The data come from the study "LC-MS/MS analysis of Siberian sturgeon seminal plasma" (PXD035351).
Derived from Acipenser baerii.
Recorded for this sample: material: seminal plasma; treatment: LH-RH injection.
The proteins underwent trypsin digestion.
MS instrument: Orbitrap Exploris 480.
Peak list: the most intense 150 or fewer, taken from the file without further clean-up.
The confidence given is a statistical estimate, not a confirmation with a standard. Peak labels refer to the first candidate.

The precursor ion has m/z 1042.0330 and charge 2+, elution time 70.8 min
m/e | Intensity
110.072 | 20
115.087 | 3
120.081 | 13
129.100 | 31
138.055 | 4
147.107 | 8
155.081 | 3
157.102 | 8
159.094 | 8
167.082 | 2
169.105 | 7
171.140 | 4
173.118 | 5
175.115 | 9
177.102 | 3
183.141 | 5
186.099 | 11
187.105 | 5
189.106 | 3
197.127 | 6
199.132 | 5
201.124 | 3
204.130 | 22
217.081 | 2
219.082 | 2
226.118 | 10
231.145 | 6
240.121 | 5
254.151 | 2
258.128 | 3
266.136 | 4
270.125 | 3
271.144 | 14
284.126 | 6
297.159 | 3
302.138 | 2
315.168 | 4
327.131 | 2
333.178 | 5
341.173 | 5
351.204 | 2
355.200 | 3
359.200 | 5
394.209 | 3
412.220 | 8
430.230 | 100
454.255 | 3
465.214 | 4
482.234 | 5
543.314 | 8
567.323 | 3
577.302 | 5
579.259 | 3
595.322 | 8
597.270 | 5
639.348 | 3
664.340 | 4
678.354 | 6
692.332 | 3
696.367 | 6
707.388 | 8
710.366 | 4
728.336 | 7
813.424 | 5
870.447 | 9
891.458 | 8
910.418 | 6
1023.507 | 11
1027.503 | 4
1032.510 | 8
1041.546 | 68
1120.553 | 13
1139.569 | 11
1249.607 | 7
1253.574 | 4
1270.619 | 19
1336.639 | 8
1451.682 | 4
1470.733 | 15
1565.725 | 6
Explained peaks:
333.178,y3
430.230,y4
543.314,y5
891.458,y8
1139.569,y10
1270.619,y11
1470.733,y13
187.105,y2-NH3
315.168,y3-H2O
412.220,y4-H2O
482.234,b6-H2O
595.322,b7-H2O
696.367,b8-H2O
129.100,a2
201.124,int TV
284.126,int PEG
120.081,immonium F
Plausible peptides:
1. GVGQGTLTVMTFYNAIPEGK, very likely
Molecular formula: C93H147N23O29S | Precursor error: +2.8 ppm | From protein: Complement C3-like isoform X1 (C3, A0AAD8CN44) | Position in protein: 1335-1354 | Order taken from the database: G1-L7, T8-V9, T11-F12, Y13-A15, E18-K20